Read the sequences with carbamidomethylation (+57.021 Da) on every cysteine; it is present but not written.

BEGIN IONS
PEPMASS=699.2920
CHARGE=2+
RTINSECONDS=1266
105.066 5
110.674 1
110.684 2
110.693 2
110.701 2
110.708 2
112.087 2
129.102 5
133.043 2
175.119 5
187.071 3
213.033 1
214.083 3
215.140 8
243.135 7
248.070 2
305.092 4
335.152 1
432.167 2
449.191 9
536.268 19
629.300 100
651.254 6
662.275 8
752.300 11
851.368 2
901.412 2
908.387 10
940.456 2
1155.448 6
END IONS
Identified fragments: 112.087 is Imm-R-NH3, 133.043 is Imm-C(cam), 175.119 is y1, 215.140 is a2, 243.135 is b2, 305.092 is internal-SCG, 335.152 is y2, 432.167 is y3-NH3, 449.191 is y3, 651.254 is y5, 752.300 is y6, 851.368 is y7, 908.387 is y8, 1155.448 is y10
Top candidate: LESCGVTSDNCR
Conf.: almost certain, 99%
Next best: nothing close
Modifications: only the fixed ones
Elemental formula: C52H88N18O23S2
Calculated mass: 1396.5711 Da
Error: -1.2 ppm
Explained intensity: 32%
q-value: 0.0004
Taxon: Homo sapiens
Neutral mass: 1396.569 Da
Order not fixed by the main ion series: L1-E2, S3-C4, S8-D9

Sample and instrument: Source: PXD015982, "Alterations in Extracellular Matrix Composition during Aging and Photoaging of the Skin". The biological material was derived from Homo sapiens. Recorded for this sample: material: skin, hip; extract: cellular fraction (NaCl/CHAPS). The peptides come from proteins digested with trypsin. Spectra from LTQ Orbitrap Velos.